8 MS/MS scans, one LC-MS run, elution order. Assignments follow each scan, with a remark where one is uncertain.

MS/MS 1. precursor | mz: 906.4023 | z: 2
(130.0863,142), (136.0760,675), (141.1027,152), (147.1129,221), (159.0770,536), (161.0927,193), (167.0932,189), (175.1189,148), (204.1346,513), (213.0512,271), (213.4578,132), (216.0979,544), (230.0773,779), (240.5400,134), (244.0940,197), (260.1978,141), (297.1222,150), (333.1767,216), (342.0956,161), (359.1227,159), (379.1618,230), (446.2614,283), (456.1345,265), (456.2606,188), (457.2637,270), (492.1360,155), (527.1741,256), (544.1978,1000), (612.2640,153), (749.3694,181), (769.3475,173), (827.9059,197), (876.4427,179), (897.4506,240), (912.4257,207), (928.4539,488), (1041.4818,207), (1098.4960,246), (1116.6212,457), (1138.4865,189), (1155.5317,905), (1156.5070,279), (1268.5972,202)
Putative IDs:
1. DNENAINEYSSELE(cam)K (75%)
Precursor neutral mass: 1810.790 Da
Assignments:
y1-NH3	130.09
imm(Y)	136.08
y1	147.11
b2-NH3	213.05
int(NE-CO)	216.10
b2	230.08
int(NE)	244.09
y2	333.18
b3-NH3	342.10
b3	359.12
y3	446.26
b4-NH3	456.13
b5-NH3	527.17
b5	544.20
y6	749.37
y7	912.43
y8	1041.48
y9-NH3	1138.49
y9	1155.53
y10	1268.60

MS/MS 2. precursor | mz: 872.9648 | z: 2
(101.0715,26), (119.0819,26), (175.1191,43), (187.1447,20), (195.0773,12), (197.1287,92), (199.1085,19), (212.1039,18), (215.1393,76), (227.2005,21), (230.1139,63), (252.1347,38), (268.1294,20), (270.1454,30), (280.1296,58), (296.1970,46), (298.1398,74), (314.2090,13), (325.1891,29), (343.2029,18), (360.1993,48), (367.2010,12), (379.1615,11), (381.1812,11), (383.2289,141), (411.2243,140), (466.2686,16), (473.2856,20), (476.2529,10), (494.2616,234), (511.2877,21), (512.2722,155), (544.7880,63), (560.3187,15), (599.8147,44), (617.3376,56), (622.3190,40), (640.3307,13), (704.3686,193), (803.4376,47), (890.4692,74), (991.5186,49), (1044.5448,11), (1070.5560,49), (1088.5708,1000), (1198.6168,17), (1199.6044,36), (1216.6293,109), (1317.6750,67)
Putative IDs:
1. QSVLTQPTSVSGSLGQR (99%)
Modifications: none
Precursor neutral mass: 1743.915 Da
Specificity: one end was not made by the enzyme
Assignments:
a1	101.07
y1	175.12
int(LT-CO)	187.14
int(LT-H2O)	197.13
int(PT)	199.11
int(TQ-H2O)	212.10
int(LT)	215.14
int(TQ)	230.11
int(VLT-H2O)	296.20
b3-NH3	298.14
int(VLT)	314.21
y3	360.20
b4-NH3	411.22
y4	473.29
b5-H2O	511.29
b5-NH3	512.27
y11(2+)	544.79
y5	560.32
y12-H2O(2+)	599.81
y6	617.34
b6-NH3	640.33
y7	704.37
y8	803.44
y9	890.47
y10	991.52
y11-H2O	1070.56
y11	1088.57
y12-H2O	1198.62
y12-NH3	1199.60
y12	1216.63
y13	1317.68

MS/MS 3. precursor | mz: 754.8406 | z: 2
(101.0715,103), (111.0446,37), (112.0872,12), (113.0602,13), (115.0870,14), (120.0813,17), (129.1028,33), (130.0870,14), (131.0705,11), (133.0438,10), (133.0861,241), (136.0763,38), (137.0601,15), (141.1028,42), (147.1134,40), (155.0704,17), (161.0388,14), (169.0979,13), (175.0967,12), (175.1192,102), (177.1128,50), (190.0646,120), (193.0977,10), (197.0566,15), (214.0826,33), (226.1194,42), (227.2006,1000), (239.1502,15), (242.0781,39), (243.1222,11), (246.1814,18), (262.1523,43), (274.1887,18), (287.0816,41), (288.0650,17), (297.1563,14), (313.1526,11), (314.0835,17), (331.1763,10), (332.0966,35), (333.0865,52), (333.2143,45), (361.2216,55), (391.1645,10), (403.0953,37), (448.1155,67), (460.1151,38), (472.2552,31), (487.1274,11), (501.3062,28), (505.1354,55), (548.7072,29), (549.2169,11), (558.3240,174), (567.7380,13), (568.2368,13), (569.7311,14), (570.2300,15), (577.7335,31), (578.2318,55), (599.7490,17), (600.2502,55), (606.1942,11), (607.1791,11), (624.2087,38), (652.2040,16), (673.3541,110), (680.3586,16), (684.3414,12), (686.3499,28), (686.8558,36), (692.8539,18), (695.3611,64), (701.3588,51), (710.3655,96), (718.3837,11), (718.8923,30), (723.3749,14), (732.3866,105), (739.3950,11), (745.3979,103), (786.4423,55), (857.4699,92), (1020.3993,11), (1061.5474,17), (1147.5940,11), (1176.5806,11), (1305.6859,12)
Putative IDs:
1. (cam)-C(cam)DDGFAIDGPASVK (65%)
2. C(cam)D(cam)DGFAIDGPASVK (25%)
Precursor neutral mass: 1507.667 Da
Assignments under the best match:
imm(F)	120.08
y1-H2O	129.10
y1-NH3	130.09
imm(C(cam))	133.04
y1	147.11
a1	190.06
int(GPA)	226.12
y2	246.18
int(GPAS)	313.15
b2	333.09
y3	333.21
int(DGFA)	391.16
b3	448.12
b4-H2O	487.13
y5	501.31
b4	505.14
y6	558.32
a5	624.21
b5	652.20
y7	673.35
y8	786.44
y9	857.47
y11	1061.55
y12	1176.58

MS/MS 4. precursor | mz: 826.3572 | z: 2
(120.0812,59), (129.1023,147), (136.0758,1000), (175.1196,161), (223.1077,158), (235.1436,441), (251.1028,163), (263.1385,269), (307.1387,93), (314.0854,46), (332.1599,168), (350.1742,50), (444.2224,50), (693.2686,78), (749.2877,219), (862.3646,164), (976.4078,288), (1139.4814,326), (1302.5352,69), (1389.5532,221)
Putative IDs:
1. VYSYYNLD(-h2o)ESC(cam)TR (55%)
2. VYSYYNLDES(-h2o)C(cam)TR (15%)
3. VYSYYNLDESC(cam)T(-h2o)R (15%)
4. VYSYYNLDE(-h2o)SC(cam)TR (5%)
Precursor neutral mass: 1650.700 Da
Assignments under the best match:
imm(Y)	136.08
y1	175.12
int(YS-CO)	223.11
a2	235.14
int(YS)	251.10
b2	263.14
b3-H2O	332.16
b3	350.17
y6	749.29
y7	862.36
y8	976.41
y9	1139.48
y10	1302.54
y11	1389.55

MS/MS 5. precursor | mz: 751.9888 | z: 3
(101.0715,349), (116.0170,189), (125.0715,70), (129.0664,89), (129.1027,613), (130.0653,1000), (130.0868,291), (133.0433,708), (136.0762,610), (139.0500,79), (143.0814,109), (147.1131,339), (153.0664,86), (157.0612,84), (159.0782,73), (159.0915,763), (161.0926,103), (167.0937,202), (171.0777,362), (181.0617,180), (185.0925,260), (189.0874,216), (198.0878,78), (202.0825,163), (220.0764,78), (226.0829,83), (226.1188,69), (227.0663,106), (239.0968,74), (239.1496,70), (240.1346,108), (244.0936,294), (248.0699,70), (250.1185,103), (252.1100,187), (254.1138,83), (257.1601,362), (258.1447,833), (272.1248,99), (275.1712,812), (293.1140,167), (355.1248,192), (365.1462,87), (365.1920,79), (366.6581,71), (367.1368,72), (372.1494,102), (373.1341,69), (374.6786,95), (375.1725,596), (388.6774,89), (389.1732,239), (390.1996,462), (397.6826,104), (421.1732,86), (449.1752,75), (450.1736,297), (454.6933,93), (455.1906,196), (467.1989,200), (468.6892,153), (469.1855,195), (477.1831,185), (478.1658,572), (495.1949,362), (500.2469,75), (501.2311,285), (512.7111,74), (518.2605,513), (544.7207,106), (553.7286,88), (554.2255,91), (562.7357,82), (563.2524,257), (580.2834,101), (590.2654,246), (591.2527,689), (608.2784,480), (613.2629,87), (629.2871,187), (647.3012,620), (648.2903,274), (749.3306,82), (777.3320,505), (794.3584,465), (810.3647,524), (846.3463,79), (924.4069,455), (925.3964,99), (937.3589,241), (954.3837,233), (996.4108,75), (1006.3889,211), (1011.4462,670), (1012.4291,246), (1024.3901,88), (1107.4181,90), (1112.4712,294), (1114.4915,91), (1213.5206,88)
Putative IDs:
1. QDGH(cam)LWC(cam)STTSNYEQDQK (75%)
Precursor neutral mass: 2252.945 Da
Assignments:
a1	101.07
y1-H2O	129.10
y1-NH3	130.09
imm(C(cam))	133.04
imm(Y)	136.08
y1	147.11
imm(W)	159.09
int(ST-CO)	161.09
int(ST-H2O)	171.08
int(ST)	189.09
int(SN)	202.08
int(C(cam)S-CO)	220.08
b2-H2O	226.08
b2-NH3	227.07
b4-H2O(2+)	239.10
b2	244.09
int(C(cam)S)	248.07
int(GH(cam))	252.11
y2-H2O	257.16
y2-NH3	258.14
y2	275.17
int(YE)	293.11
int(EQD-H2O)	355.12
int(SNY)	365.15
int(GH(cam)L)	365.19
int(DGH(cam))	367.14
int(QDQ)	372.15
int(EQD)	373.13
b6-H2O(2+)	388.68
b6-NH3(2+)	389.17
y3	390.20
b6(2+)	397.68
int(YEQ)	421.17
a4	467.20
b7-H2O(2+)	468.69
b7-NH3(2+)	469.19
b4-H2O	477.18
b4-NH3	478.17
b4	495.19
y4-H2O	500.25
y4-NH3	501.23
y4	518.26
b9-H2O(2+)	562.74
a5	580.28
b5-H2O	590.27
b5-NH3	591.25
b5	608.28
b10-H2O(2+)	613.26
y5-H2O	629.29
y5	647.30
b6-NH3	777.33
b6	794.36
y6	810.36
y7	924.41
b7-NH3	937.36
b7	954.38
y8	1011.45
b8-NH3	1024.39
y10	1213.52

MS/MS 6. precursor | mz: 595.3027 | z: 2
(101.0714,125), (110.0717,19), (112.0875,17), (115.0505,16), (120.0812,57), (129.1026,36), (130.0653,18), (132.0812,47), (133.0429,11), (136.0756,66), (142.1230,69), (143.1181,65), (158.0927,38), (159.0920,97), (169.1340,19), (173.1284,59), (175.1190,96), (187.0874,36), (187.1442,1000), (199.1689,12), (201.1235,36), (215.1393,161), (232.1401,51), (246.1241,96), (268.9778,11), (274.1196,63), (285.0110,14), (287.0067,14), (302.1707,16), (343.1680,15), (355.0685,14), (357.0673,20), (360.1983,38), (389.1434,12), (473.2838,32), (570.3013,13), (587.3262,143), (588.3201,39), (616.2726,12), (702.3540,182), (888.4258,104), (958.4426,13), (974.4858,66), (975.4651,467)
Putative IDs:
1. TISWN(deam)NLQGR (98%)
Modifications: deamidation on N5
Precursor neutral mass: 1188.591 Da
Assignments:
imm(Q)	101.07
imm(R-NH3)	112.09
y1-NH3	158.09
imm(W)	159.09
int(IS-CO)	173.13
y1	175.12
a2	187.14
int(IS)	201.12
b2	215.14
y2	232.14
int(SW-CO)	246.12
int(SW)	274.12
b3	302.17
y3	360.20
int(SWN(deam))	389.14
y4	473.28
y5-NH3	570.30
y5	587.33
y6	702.35
y7	888.43
y8-NH3	958.44
y8	975.47

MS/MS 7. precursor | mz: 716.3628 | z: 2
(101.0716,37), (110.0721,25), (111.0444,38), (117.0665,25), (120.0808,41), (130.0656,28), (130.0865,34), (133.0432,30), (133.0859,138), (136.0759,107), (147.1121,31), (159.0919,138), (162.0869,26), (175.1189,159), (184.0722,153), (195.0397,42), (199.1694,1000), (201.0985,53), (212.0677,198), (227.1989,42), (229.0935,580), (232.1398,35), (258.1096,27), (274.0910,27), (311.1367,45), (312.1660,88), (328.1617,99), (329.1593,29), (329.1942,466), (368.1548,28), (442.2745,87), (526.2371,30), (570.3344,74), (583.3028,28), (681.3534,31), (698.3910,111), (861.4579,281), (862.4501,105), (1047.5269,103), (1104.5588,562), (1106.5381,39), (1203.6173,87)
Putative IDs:
1. NNVGWYQQLPGR (99%)
Modifications: none
Precursor neutral mass: 1430.711 Da
Specificity: one end was not made by the enzyme
Assignments:
imm(Q)	101.07
imm(Y)	136.08
imm(W)	159.09
y1	175.12
a2	201.10
b2-NH3	212.07
b2	229.09
y2	232.14
b3-NH3	311.14
y3-NH3	312.17
b3	328.16
y3	329.19
b4-NH3	368.15
y4	442.27
y5	570.33
y6	698.39
y7	861.46
y8	1047.53
y9	1104.56
y10	1203.62

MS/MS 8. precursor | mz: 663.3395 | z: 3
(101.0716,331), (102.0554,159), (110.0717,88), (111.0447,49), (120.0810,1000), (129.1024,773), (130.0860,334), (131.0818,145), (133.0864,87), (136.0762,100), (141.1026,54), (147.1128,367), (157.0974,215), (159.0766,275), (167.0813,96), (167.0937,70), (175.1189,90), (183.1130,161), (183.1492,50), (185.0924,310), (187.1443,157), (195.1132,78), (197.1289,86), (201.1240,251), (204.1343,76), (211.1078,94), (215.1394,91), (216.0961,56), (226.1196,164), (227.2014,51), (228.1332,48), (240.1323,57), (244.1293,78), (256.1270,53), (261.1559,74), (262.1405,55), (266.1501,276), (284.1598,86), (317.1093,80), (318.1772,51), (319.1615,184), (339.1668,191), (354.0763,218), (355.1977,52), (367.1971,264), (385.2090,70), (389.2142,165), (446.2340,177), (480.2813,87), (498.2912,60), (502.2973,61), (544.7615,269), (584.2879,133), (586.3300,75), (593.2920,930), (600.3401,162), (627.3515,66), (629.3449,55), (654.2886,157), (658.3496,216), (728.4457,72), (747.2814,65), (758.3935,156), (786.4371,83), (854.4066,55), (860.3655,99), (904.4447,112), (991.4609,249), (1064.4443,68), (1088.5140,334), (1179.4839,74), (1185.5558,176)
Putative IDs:
1. ASPSVTLFPPSSEE(cam)LGANK (35%)
2. ASPSVTLFPPSSE(cam)ELGANK (35%)
Precursor neutral mass: 1986.997 Da
Assignments under the best match:
imm(E)	102.06
imm(F)	120.08
y1-H2O	129.10
y1-NH3	130.09
y2(2+)	131.08
y1	147.11
int(SP-CO)	157.10
b2	159.08
int(SP-H2O)	167.08
int(VT-H2O)	183.11
int(SP)	185.09
int(TL-CO)	187.14
y4(2+)	195.11
int(TL-H2O)	197.13
int(VT)	201.12
int(TL)	215.14
a3	228.13
y2-NH3	244.13
b3	256.13
y2	261.16
int(PSV-H2O)	266.15
int(PSV)	284.16
int(PSVT)	385.21
y4	389.21
int(PSVTL)	498.29
y5	502.30
y10(2+)	544.76
y11-H2O(2+)	584.29
y11(2+)	593.29
y8	904.44
y9	991.46
y10	1088.51
y11	1185.56

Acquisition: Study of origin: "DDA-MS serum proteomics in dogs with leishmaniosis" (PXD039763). The origin of the sample is Canis lupus familiaris. Pooled serum digested with trypsin, optionally ProteoMiner-enriched or SCX-fractionated (100, 200, 400 mM NH4HCO3); iRT peptides added; nanoLC 120 min gradient, Q Exactive Plus DDA Top10. Proteolytic enzyme: trypsin.